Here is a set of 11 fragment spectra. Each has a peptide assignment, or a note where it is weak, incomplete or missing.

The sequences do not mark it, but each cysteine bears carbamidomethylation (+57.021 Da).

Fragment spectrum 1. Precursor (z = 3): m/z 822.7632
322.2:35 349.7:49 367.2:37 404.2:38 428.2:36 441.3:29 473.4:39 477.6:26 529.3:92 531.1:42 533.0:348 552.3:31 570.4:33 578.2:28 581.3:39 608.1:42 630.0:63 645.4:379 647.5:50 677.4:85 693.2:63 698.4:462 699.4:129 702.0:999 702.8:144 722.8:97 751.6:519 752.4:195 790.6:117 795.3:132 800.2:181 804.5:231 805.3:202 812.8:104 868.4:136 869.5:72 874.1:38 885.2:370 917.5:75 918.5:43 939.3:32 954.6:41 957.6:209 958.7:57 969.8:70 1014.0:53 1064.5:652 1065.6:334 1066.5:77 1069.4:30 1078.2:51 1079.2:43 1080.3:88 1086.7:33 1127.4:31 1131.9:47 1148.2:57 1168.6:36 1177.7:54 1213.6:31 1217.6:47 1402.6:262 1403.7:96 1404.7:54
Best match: (+42.01)-MAQRPYQM(+15.99)PQLPVAVPQQGLR
ID confidence: very weak
Other candidates: (+42.01)-M(+15.99)AQRPYQMPQLPVAVPQQGLR (very weak)
The peaks do not settle the modification site.
Observed mass: 2465.268 Da
Interpreted peaks (best match): [(349.7, "y6(2+)"), (473.4, "y4"), (529.3, "b4"), (533.0, "y10(2+)"), (645.4, "b10(2+)"), (698.4, "y6"), (699.4, "y6 isotope"), (702.0, "y13(2+) or b11(2+)"), (800.2, "b13(2+)"), (868.4, "y8"), (869.5, "y8 isotope"), (885.2, "b15(2+)"), (917.5, "b7"), (918.5, "b7 isotope"), (969.8, "y17(2+)"), (1064.5, "y10 or b8"), (1177.7, "y11"), (1402.6, "b11"), (1403.7, "b11 isotope")]

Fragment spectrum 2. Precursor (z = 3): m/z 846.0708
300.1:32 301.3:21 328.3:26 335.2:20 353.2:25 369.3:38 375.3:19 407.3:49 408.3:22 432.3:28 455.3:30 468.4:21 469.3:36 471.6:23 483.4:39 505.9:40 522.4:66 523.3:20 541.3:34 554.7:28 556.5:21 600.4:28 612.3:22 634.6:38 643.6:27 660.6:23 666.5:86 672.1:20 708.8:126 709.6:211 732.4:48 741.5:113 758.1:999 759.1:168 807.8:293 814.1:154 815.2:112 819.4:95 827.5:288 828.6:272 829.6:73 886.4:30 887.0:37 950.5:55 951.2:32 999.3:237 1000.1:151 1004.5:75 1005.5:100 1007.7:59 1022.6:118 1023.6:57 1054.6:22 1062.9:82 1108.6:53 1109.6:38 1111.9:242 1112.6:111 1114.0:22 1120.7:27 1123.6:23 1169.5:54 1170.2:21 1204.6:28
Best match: QADPQPQAWPPPDS(+79.97)PVRVDTVR
ID confidence: strong
Modified residues: phosphorylation on S14; Elemental formula: C108H167N32O37P; Intensity explained: 52%; Taxon: Homo sapiens; Observed mass: 2535.191 Da
Interpreted peaks: [(375.3, "y3"), (666.5, "y17(3+)"), (709.6, "y12(2+)"), (741.5, "y19(3+)"), (758.1, "y13(2+)"), (819.4, "b8-17"), (827.5, "y7-17"), (886.4, "y15(2+)"), (999.3, "y17(2+)"), (1004.5, "b9-18"), (1005.5, "b9-17"), (1022.6, "b9"), (1023.6, "b9 isotope"), (1062.9, "y18(2+) or y19-98(2+)"), (1108.6, "y9"), (1109.6, "y9 isotope"), (1111.9, "y19(2+)"), (1204.6, "y21(2+)")]

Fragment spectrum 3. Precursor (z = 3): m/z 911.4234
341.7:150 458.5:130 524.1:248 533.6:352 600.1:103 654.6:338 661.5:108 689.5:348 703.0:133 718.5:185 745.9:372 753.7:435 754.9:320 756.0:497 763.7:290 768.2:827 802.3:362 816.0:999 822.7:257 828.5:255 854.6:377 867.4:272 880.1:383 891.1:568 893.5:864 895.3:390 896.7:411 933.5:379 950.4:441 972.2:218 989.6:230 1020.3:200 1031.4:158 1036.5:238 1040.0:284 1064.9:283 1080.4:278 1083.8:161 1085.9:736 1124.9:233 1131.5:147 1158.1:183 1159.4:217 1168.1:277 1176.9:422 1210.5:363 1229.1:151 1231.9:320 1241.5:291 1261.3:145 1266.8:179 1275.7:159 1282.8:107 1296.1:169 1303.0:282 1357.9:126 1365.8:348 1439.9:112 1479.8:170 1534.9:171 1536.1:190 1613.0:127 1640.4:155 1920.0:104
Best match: ADQELM(+15.99)TYSHDNIICGITSVSFSK
ID confidence: very weak
Other candidates: ADQELMTYSH(+15.99)DNIICGITSVSFSK (very weak)
The peaks do not settle the modification site.
Observed mass: 2731.248 Da
Interpreted peaks (best match): [(600.1, "y11(2+)"), (654.6, "y6"), (768.2, "b13(2+)"), (989.6, "b17(2+)"), (1031.4, "b18-18(2+)"), (1083.8, "b19(2+)"), (1085.9, "y10"), (1176.9, "b21(2+)"), (1241.5, "b22-18(2+)"), (1534.9, "b13"), (1536.1, "b13 isotope")]

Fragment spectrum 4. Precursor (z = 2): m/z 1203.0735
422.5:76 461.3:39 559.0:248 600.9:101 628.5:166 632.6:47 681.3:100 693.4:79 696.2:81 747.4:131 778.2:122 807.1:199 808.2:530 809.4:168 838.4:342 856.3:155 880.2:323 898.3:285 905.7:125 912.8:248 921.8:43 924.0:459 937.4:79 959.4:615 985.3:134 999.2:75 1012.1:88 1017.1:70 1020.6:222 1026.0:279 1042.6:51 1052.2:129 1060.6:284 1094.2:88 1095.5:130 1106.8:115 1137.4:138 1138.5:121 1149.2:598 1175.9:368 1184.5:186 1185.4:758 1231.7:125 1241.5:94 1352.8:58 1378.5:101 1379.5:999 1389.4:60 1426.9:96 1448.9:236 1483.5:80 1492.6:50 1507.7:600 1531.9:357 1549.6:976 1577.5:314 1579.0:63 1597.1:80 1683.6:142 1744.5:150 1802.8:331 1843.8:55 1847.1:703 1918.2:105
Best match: DVAW(+15.99)APSIGLPTSTIASCSQDGR
ID confidence: strong
Modified residues: oxidation on W4; Elemental formula: C101H161N29O37S; Intensity explained: 46%; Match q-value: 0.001; Taxon: Homo sapiens; Observed mass: 2404.132 Da
Interpreted peaks: [(559.0, "b5"), (632.6, "y12-18(2+)"), (681.3, "y13-18(2+)"), (809.4, "y7"), (838.4, "b8-18"), (856.3, "b8"), (880.2, "y8"), (924.0, "y18(2+)"), (959.4, "y19(2+)"), (1060.6, "y20(2+)"), (1094.2, "y10"), (1095.5, "a11"), (1379.5, "y13"), (1492.6, "y14"), (1507.7, "b15-18"), (1549.6, "y15"), (1579.0, "b16-18"), (1683.6, "b17"), (1843.8, "b18"), (1847.1, "y18")]

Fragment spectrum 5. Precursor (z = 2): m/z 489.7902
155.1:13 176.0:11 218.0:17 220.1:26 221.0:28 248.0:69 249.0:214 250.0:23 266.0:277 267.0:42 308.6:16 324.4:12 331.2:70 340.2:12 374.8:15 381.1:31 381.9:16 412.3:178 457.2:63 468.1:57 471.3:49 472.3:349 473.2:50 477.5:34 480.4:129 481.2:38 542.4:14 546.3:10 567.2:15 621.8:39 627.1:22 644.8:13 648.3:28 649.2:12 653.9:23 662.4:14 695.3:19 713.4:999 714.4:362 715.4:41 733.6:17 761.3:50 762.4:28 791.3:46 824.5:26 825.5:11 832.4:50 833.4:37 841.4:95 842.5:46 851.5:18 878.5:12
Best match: HQPTAIIAK
ID confidence: strong
Modified residues: none; Elemental formula: C44H75N13O12; Intensity explained: 65%; Observed mass: 977.566 Da
Interpreted peaks: [(218.0, "y2"), (248.0, "b2-18"), (249.0, "b2-17"), (266.0, "b2"), (331.2, "y3"), (412.3, "y8-18(2+)"), (648.3, "b6"), (649.2, "b6 isotope"), (713.4, "y7"), (714.4, "y7 isotope"), (761.3, "b7"), (762.4, "b7 isotope"), (824.5, "y8-17"), (825.5, "y8-17 isotope"), (832.4, "b8"), (841.4, "y8"), (842.5, "y8 isotope")]

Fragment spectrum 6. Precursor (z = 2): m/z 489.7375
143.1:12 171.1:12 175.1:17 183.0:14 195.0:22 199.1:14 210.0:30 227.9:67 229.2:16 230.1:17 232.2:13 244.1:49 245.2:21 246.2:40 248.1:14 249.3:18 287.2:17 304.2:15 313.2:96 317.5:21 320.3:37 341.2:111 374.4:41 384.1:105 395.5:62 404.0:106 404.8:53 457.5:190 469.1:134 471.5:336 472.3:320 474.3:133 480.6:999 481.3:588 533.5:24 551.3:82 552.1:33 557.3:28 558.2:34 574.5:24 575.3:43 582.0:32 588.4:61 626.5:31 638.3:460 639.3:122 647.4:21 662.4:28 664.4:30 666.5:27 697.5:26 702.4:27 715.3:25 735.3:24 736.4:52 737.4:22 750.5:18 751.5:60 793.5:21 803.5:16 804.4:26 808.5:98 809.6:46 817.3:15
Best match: (+26.02)-GSGLSM(+15.99)SAAR
ID confidence: strong
Modified residues: an acetaldehyde adduct on the N-terminus and oxidation on M6; Intensity explained: 46%; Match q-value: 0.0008; Taxon: Homo sapiens; Observed mass: 977.460 Da
Interpreted peaks: [(210.0, "b3-18"), (246.2, "y2"), (313.2, "a4"), (341.2, "b4"), (404.0, "y4"), (480.6, "prec-18(2+)"), (551.3, "y5"), (552.1, "y5 isotope"), (557.3, "b6-18"), (575.3, "b6"), (638.3, "y6"), (639.3, "y6 isotope"), (662.4, "b7"), (715.3, "b8-18"), (751.5, "y7"), (804.4, "b9"), (808.5, "y8"), (809.6, "y8 isotope")]

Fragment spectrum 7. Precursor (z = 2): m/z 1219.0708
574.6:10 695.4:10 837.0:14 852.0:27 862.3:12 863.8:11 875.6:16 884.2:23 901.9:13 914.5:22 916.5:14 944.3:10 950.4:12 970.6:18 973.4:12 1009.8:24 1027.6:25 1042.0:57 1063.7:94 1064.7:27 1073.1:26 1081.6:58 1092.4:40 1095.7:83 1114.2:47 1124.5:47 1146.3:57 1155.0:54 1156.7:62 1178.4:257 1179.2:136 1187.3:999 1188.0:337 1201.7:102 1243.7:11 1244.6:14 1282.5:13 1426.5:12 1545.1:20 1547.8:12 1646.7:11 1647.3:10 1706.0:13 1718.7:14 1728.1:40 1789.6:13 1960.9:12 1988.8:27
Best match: LLEGEESRLESGM(+31.99)QNM(+15.99)SIHTK
ID confidence: very weak
Observed mass: 2436.127 Da
Interpreted peaks: [(884.2, "y15(2+)"), (914.5, "b8"), (1009.8, "b9-18"), (1027.6, "b9"), (1095.7, "b19(2+)"), (1146.3, "b20(2+)"), (1156.7, "b10"), (1243.7, "b11")]

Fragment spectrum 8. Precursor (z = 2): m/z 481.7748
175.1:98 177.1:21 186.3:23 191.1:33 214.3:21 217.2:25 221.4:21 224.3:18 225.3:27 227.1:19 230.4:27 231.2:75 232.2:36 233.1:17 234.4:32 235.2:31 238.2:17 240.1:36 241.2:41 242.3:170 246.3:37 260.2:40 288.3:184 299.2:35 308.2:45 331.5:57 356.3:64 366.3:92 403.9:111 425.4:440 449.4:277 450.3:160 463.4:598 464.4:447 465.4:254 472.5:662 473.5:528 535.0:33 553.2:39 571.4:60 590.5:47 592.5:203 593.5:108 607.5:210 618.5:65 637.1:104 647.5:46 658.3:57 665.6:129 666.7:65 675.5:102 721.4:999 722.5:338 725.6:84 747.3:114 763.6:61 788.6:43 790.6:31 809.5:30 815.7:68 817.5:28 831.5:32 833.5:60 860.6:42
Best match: LKNW(+3.99)EIR
ID confidence: strong
Modified residues: oxidation to kynurenine on W4; Elemental formula: C43H71N13O12; Intensity explained: 43%; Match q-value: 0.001; Taxon: Homo sapiens; Observed mass: 961.535 Da
Interpreted peaks: [(175.1, "y1"), (214.3, "a2"), (224.3, "b2-18"), (225.3, "b2-17"), (242.3, "b2"), (288.3, "y2"), (356.3, "b3"), (425.4, "y6(2+)"), (472.5, "prec-18(2+)"), (607.5, "y4"), (675.5, "b5"), (721.4, "y5"), (722.5, "y5 isotope"), (788.6, "b6"), (831.5, "y6-18")]

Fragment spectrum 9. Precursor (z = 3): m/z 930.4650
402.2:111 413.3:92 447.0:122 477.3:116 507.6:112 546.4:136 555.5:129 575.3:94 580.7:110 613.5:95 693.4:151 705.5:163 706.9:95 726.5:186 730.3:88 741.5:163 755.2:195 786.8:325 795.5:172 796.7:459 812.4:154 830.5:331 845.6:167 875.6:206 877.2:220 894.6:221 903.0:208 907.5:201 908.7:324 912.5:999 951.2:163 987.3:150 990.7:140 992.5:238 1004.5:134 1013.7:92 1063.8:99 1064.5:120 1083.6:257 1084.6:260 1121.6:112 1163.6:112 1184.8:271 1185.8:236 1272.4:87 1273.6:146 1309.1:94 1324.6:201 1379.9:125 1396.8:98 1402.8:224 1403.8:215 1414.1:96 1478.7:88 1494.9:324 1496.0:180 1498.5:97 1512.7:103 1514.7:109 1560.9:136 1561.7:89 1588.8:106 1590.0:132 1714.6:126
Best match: CKEM(+15.99)QNSLNNDKNLVSIETVVP(+15.99)PK
ID confidence: very weak
Other candidates: CKEM(+15.99)QNSLNNDKNLVSIETVVPP(+15.99)K (very weak)
The peaks do not settle the modification site.
Observed mass: 2788.373 Da
Interpreted peaks (best match): [(555.5, "y5"), (693.4, "b5"), (796.7, "b13(2+)"), (903.0, "b15(2+)"), (992.5, "y18(2+)"), (1084.6, "y10"), (1121.6, "b9"), (1273.6, "b22(2+)"), (1478.7, "b12")]

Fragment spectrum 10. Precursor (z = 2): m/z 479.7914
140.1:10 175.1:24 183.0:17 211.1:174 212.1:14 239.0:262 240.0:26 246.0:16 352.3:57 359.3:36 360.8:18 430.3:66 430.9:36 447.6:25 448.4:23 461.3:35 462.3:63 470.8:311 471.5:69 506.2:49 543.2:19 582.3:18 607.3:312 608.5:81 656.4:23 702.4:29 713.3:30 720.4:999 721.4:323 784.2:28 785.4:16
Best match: (+26.02)-VLLTM(+15.99)IAR
ID confidence: weak
Observed mass: 957.568 Da
Interpreted peaks: [(175.1, "y1"), (211.1, "a2"), (239.0, "b2"), (352.3, "b3"), (359.3, "y3"), (470.8, "prec-18(2+)"), (506.2, "y4"), (582.3, "b5-18"), (607.3, "y5"), (608.5, "y5 isotope"), (702.4, "y6-18"), (713.3, "b6"), (720.4, "y6"), (721.4, "y6 isotope")]

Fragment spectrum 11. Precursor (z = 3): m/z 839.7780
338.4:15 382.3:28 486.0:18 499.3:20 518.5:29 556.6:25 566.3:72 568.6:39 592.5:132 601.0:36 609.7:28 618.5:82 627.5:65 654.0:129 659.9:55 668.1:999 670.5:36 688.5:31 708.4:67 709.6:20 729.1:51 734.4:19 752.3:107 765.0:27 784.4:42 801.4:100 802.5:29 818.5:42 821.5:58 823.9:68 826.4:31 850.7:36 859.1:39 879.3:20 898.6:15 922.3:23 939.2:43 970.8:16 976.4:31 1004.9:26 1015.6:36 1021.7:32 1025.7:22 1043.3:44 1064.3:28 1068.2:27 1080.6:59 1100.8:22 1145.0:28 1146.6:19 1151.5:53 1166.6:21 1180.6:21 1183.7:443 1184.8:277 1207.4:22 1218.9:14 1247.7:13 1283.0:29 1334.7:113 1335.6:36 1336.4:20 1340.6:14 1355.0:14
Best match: AHEEQLKEAQAVPATLPE(+14.02)LEATK
ID confidence: very weak
Other candidates: AHEEQLKEAQAVPATLPELE(+14.02)ATK (very weak)
The peaks do not settle the modification site.
Observed mass: 2516.312 Da
Interpreted peaks (best match): [(592.5, "y11(2+)"), (618.5, "b11(2+)"), (668.1, "b12(2+)"), (708.4, "b6"), (752.3, "b14(2+)"), (784.4, "y7-17"), (801.4, "y7"), (818.5, "b7-18"), (859.1, "b16(2+)"), (1015.6, "y9"), (1183.7, "y11"), (1184.8, "y11 isotope"), (1334.7, "b12"), (1335.6, "b12 isotope")]

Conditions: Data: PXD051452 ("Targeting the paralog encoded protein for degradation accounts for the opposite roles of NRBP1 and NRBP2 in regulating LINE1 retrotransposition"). The analysed material came from Homo sapiens. Digestion of the proteins employed trypsin. Low-resolution MS/MS; allow 0.5 m/z on fragment masses.